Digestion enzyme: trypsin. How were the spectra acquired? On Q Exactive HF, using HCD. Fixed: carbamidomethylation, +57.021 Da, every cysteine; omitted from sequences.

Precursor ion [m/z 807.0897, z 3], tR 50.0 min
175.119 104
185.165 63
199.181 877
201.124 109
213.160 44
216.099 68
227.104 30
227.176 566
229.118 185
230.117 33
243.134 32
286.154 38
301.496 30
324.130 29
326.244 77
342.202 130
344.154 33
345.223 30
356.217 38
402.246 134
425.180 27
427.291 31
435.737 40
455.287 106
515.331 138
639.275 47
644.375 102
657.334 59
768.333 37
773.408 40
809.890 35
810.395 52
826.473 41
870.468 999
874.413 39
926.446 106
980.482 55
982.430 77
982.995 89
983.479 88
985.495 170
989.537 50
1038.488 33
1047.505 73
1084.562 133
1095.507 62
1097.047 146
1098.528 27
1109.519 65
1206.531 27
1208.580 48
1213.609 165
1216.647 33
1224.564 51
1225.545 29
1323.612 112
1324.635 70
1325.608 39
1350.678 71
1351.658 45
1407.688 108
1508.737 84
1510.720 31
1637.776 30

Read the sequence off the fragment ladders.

Precursor record: m/z 807.0897 | charge 3+ | neutral mass 2418.247 Da.

y series, reading in from the C-terminus, initial value water plus a proton (19.018):
y1 175.119: +156.101 = R
y3 345.223: +170.104 = possibly A + V, or G + L/I
y4 402.246: +57.023 = G
y5 515.331: +113.085 = L/I
y6 644.375: +129.044 = E
y7 773.408: +129.033 = E
y8 870.468: +97.060 = P
y9 985.495: +115.027 = D
y10 1084.562: +99.067 = V
y11 1213.609: +129.047 = E
y12 1350.678: +137.069 = H
y13 1407.688: +57.010 = G
y14 1508.737: +101.049 = T
What is left from the last y ion to MH+: 910.52 = a stretch of undetermined residues

Starting from a proton (1.007), the b series reads from the N-terminus:
b2 227.176: +226.169 = a mass that would fit L/I + L/I
b3 326.244: +99.068 = V
b4 455.287: +129.043 = E

From b 455.287, y 1508.737 and the neutral mass: 456.24 = a stretch of undetermined residues

Partial sequence: <gap 226.169>VE<gap 456.24>TGHEVDPEELG<gap 170.104>R. L stands for leucine or isoleucine, which have the same mass.

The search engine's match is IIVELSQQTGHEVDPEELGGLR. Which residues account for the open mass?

226.169 = II (calculated 226.168)
456.24 = LSQQ (calculated 456.233)
170.104 = GL (calculated 170.106)
Its calculated mass is 2418.239 Da, and the precursor gives 2418.247.

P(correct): 0.99
Annotated peaks:
ion	m/z
y8+	870.468
a2+	199.181
b2+	227.176
internal-VE	229.118
y9+	985.495
y11+	1213.609
y20++	1097.047
y5+	515.331
y4+	402.246
y10+	1084.562
internal-IVE	342.202
internal-LS	201.124
y13+	1407.688
y17++	926.446
b4+	455.287
y1+	175.119
y6+	644.375
y18++	982.995
y14+	1508.737
b3+	326.244
y19++	1047.505
y12+	1350.678
internal-SQ	216.099
internal-IV-CO	185.165
y15-NH3++	810.395
internal-IV	213.160
y8++	435.737
y7+	773.408
y16-NH3++	874.413
y15-H2O++	809.890
internal-SQQ	344.154
internal-EL	243.134
a4+	427.291
y3+	345.223
internal-PE	227.104
internal-GHE	324.130
internal-TGHE	425.180